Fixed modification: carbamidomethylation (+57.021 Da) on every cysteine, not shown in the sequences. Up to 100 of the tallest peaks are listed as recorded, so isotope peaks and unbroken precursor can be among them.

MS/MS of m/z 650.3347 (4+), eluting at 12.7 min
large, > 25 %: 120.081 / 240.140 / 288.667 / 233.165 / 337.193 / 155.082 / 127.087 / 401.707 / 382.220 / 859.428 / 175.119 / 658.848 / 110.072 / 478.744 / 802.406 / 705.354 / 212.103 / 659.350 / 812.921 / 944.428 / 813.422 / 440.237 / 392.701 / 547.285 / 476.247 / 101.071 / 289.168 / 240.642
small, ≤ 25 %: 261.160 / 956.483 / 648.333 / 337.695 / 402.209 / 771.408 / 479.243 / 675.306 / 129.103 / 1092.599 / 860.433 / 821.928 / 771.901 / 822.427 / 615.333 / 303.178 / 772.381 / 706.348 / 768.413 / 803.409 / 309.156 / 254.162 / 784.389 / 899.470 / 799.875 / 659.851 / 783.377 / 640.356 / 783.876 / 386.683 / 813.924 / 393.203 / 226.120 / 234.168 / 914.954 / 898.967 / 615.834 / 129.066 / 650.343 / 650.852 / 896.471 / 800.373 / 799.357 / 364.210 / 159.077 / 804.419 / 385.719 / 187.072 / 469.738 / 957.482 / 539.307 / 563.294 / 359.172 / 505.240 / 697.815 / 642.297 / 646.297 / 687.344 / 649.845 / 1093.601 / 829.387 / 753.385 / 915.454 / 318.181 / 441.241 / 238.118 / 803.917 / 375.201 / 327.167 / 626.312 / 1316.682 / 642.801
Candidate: RPQPPPPPPGAHSPGATPGPGTATAER - 99%
Formula: C113H176N36O35; Calculated mass: 2597.3099 Da; Bond coverage: 19 of 26; Protein's organism: Homo sapiens
Interpreted peaks:
y1+ +R 175.119
y3+ +AE 375.201
y4+ +T 476.247
y5+ +A 547.285
y6+ +T 648.333
y7+ +G 705.354
y8+ +P 802.406
y8++ 401.707
y9+ +G 859.428
y10+ +P 956.483
y10++ 478.744
y20++ 914.954
b2+ +RP 254.162
b3+ +Q 382.220
b4++ +P 240.140
b5++ +P 288.667
b6++ +P 337.193
b7++ +P 385.719
b11+ 1092.599
b12++ +H 615.333
b13+ +S 1316.682
b13++ 658.848
b16++ +PGA 771.408
b17++ +T 821.928
b19++ +PG 898.967
y7-H2O+ 687.344
y8-H2O+ 784.389
y8-H2O++ 392.701
y10-H2O++ 469.738
b3-H2O+ 364.210
b17-H2O++ 812.921
internal PG-CO 127.087
internal GA 129.066
internal PG 155.082
internal GT 159.077
internal GPG 212.103
internal PQ 226.120
internal PGPG 309.156
internal PGAT 327.167
Imm-Q 101.071
Imm-H 110.072
b4++ M+1 240.642
b5++ M+1 289.168
b6++ M+1 337.695
y8-H2O++ M+1 393.203
y8++ M+1 402.209
y10++ M+1 479.243
b12++ M+1 615.834
b13++ M+1 659.350
b13++ M+2 659.851
y8+ M+1 803.409
y8+ M+2 804.419
b17-H2O++ M+1 813.422
b17-H2O++ M+2 813.924
b17++ M+1 822.427
y9+ M+1 860.433
b19++ M+1 899.470
y20++ M+1 915.454
y10+ M+1 957.482
b11+ M+1 1093.601

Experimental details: The origin of the sample is Homo sapiens. Fragmented by HCD.